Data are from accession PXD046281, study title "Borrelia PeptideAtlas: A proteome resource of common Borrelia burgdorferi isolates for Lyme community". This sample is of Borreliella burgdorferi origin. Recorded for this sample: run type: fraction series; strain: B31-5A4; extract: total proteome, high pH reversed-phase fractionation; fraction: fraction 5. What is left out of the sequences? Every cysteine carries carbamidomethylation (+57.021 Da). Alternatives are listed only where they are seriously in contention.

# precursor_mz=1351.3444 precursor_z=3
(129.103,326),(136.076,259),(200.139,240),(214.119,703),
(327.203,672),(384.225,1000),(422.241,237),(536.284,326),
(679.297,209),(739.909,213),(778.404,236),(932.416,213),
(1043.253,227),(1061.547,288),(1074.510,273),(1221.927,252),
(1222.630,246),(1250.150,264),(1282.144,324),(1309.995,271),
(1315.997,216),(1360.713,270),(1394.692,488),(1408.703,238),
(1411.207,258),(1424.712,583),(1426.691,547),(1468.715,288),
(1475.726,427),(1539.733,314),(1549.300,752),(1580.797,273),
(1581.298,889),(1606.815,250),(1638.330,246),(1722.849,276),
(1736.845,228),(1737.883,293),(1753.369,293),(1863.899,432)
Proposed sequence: no confident match
Observed mass: 4051.011 Da